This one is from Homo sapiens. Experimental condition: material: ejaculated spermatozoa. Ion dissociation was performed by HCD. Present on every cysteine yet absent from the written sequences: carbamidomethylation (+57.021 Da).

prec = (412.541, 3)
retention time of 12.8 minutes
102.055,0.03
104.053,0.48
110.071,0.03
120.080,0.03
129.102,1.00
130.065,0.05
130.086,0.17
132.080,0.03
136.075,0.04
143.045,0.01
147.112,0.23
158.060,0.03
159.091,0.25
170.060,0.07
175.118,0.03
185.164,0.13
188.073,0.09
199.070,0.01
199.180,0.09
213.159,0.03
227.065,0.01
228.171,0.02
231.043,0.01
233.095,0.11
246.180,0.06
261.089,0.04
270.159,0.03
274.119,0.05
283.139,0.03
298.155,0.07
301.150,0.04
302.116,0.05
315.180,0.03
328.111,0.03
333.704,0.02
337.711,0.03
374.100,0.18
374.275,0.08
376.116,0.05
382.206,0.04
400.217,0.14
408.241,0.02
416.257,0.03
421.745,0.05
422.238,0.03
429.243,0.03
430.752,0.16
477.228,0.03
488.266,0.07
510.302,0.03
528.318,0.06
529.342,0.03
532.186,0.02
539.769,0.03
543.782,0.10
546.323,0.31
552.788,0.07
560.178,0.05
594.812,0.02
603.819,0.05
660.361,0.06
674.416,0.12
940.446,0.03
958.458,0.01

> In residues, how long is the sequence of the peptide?
The peptide is 10 residues long.

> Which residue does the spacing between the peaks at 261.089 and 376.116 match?
The separation is 115.027, consistent with aspartate (D) at residue mass 115.027.

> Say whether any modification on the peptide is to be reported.
Negative.

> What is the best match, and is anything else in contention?
MEDWKGDKVK (confidence 99%)

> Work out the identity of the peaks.
102.055: imm. E
104.053: imm. M
129.102: y1-H2O
130.086: y1-NH3
147.112: y1
159.091: imm. W
228.171: y2-H2O
233.095: a2
246.180: y2
261.089: b2
301.150: internal KGD
315.180: internal WK
337.711: y6²⁺
374.275: y3
376.116: b3
400.217: internal GDKV
421.745: y7-H2O²⁺
422.238: y7-NH3²⁺
429.243: internal KGDK
430.752: y7²⁺
488.266: y8²⁺
528.318: y5-H2O
543.782: y9-H2O²⁺
546.323: y5
552.788: y9²⁺
674.416: y6